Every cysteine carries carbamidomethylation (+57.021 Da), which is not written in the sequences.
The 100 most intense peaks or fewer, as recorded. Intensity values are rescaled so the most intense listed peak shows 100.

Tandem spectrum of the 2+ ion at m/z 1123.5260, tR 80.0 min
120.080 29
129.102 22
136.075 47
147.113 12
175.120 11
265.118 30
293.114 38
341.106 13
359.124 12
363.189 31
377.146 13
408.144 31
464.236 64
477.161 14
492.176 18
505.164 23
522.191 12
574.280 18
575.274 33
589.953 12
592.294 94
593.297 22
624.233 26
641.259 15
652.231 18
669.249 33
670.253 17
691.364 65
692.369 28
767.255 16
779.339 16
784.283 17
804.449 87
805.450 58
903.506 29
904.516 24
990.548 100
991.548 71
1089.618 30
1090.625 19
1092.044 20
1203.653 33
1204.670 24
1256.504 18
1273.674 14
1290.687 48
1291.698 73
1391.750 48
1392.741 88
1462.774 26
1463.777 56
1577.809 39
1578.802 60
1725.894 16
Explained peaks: y1 +K at 147.113, y3 +TD at 363.189, y4 +T at 464.236, y5 +Q at 592.294, y6 +V at 691.364, y7 +L at 804.449, y8 +V at 903.506, y9 +S at 990.548, y10 +V at 1089.618, y11 +N at 1203.653, y12 +S at 1290.687, y13 +T at 1391.750, y14 +A at 1462.774, y15 +D at 1577.809, b2 +YE at 293.114, b3 +D at 408.144, b4 +N at 522.191, b5 +F at 669.249, b6 +D at 784.283, b11 at 1256.504, y1-H2O at 129.102, y5-H2O at 574.280, y5-NH3 at 575.274, y12-NH3 at 1273.674, b4-NH3 at 505.164, b5-NH3 at 652.231, b6-NH3 at 767.255, a2 at 265.118, a5 at 641.259, int(DNF) at 377.146, int(DNFD) at 492.176, immonium F at 120.080, immonium Y at 136.075, y5 13C at 593.297, b5 13C at 670.253, y6 13C at 692.369, y7 13C at 805.450, y8 13C at 904.516, y9 13C at 991.548, y10 13C at 1090.625, y12 13C at 1291.698, y15 13C at 1578.802
Suggested sequence: YEDNFDATSNVSVLVQTTDK - confident
Mods: none | Molecular formula: C96H148N24O38 | Theoretical neutral mass: 2245.0386 Da | Intensity explained: 83% | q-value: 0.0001 | Measured neutral mass: 2245.037 Da | Residues the ladder does not order: Y1-E2, T18-D19

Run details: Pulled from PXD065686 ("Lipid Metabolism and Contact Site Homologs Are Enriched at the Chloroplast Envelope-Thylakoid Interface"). The sample derives from Lathyrus oleraceus. Conditions of this sample: material: chloroplast membrane fraction; extract: sucrose gradient membrane fraction, in-gel tryptic digest. Cleavage enzyme: trypsin. Source instrument: Orbitrap Eclipse.